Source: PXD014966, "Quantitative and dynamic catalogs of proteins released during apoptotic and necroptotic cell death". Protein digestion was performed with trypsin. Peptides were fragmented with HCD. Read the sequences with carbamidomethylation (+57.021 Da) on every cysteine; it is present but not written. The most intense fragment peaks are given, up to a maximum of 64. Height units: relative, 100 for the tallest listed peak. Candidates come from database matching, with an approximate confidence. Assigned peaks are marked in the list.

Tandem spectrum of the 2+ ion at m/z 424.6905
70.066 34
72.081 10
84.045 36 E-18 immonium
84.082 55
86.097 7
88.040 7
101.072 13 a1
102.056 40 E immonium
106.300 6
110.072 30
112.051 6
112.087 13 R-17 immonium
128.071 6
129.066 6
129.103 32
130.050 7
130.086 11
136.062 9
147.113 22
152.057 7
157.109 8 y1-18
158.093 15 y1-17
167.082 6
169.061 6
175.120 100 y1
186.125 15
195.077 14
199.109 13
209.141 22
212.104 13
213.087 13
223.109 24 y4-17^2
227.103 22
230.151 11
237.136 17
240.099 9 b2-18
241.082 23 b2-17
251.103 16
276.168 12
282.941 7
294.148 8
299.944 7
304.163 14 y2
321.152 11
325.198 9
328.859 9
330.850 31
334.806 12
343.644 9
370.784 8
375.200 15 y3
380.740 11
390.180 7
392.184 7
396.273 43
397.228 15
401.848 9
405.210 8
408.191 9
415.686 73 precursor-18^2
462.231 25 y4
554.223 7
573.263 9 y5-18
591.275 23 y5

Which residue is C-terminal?
R, that is, arginine.

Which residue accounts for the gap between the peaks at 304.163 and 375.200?
gap=71.037; residue=alanine (A); residue mass=71.037

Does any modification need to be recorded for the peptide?
Modifications to report: none.

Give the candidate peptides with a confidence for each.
{"QEESAER": "near certain"}

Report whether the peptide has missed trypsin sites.
Count: 0.

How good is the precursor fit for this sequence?
Theoretical m/z = 424.6909, thus error = -0.9 ppm.

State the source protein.
Selenocysteine-specific elongation factor (EEFSEC, P57772), residues 562 to 568.

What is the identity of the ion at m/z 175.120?
m/z 175.120 is y1: the last residue (R), charge 1+.